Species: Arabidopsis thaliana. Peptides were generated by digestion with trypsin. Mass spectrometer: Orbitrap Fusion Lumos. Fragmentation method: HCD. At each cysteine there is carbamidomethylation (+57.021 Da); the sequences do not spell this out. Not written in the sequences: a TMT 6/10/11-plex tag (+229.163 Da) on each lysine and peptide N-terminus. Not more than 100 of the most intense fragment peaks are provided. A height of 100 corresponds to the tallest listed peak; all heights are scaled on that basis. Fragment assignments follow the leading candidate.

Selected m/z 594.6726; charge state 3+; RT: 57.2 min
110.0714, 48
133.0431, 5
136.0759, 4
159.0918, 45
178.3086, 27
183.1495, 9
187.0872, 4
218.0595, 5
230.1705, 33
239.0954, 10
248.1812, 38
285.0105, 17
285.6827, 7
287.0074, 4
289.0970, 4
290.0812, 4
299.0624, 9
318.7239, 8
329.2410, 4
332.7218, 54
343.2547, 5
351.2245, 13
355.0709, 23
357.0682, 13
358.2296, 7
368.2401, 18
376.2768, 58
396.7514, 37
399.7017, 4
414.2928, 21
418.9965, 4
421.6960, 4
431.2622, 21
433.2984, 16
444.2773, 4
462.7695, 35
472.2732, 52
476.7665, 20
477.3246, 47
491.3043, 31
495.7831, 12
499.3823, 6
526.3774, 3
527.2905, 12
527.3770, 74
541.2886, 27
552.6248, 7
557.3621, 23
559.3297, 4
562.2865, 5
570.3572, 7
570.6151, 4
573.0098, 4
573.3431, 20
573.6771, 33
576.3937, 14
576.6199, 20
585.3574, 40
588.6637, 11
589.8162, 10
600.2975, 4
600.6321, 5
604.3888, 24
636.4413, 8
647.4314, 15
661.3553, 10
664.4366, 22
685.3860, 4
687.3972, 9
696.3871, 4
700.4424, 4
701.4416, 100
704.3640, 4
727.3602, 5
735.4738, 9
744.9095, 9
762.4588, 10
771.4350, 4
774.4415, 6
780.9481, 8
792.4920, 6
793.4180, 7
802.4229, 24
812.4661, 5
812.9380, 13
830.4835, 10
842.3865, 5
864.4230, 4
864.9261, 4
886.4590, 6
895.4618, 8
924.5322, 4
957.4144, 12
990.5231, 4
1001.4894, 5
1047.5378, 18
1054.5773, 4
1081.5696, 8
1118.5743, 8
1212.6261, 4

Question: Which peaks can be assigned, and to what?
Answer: 376.2768 y(1), 491.3043 y(2), 604.3888 y(3), 701.4416 y(4), 351.2245 y(4)++, 830.4835 y(5), 990.5231 y(6), 1047.5378 y(7), 1118.5743 y(8), 343.2547 b(1), 414.2928 b(2), 527.3770 b(3), 664.4366 b(4), 332.7218 b(4)++, 735.4738 b(5), 368.2401 b(5)++, 792.4920 b(6), 396.7514 b(6)++, 476.7665 b(7)++, 1081.5696 b(8), 541.2886 b(8)++, 589.8162 b(9)++, 812.4661 y(5)-H2O, 499.3823 a(3), 636.4413 a(4), 588.6637 prec-H2O+++, 218.0595 int. GC, 289.0970 int. AGC, 290.0812 int. CE, 110.0714 immonium H, 133.0431 immonium C(cam), 230.1705 intact tag

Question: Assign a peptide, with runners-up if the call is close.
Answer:
1. LALHAGCEPLDK, probability 99%